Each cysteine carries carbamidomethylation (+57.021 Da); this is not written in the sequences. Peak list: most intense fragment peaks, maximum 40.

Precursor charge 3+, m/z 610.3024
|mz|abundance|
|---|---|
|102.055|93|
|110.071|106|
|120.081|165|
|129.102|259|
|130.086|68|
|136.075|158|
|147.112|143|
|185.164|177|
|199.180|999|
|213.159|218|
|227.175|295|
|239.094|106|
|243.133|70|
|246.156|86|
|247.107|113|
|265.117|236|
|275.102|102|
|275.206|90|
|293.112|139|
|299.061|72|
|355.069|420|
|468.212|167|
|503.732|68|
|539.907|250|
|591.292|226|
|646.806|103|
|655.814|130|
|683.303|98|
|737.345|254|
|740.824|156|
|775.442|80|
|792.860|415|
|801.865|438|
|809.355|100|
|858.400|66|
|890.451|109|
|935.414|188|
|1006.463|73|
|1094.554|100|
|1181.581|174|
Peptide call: LIEYESGFDDEQKKK, confident
PTMs: none
Chemical formula: C81H125N19O29
Precursor mass error: -2.0 ppm
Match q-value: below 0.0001
Protein: peptidylprolyl isomerase (AXG93_2490s1560, A0A176W7I9)
Protein's organism: Marchantia polymorpha
Observed mass: 1827.885 Da
Residues whose order the peaks leave open: G7-F8, D9-K13
Fragment annotation: 147.112: y1 | 275.206: y2 | 890.451: y7 | 1094.554: y9 | 1181.581: y10 | 591.292: y10^2 | 655.814: y11^2 | 737.345: y12^2 | 801.865: y13^2 | 858.400: y14^2 | 227.175: b2 | 129.102: y1-H2O | 130.086: y1-NH3 | 646.806: y11-H2O^2 | 792.860: y13-H2O^2 | 199.180: a2 | 243.133: internal IE | 265.117: internal EY-CO | 275.102: internal EY-H2O | 293.112: internal EY | 102.055: immonium E | 120.081: immonium F | 136.075: immonium Y

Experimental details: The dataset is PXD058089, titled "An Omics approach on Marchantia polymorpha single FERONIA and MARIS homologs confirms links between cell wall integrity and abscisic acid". The sample was taken from Marchantia polymorpha. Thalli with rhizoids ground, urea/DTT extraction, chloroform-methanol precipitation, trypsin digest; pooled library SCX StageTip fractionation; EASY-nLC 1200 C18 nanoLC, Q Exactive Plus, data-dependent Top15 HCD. The sample: run type: fraction series; material: thallus with rhizoids; pooled conditions: Tak-1, Tak-2, Mpfer-1, Mpmri-1; extract: strong cation exchange fractionation; fraction: SCX fraction 8. The sample was digested using trypsin. These are HCD spectra acquired on Q Exactive Plus.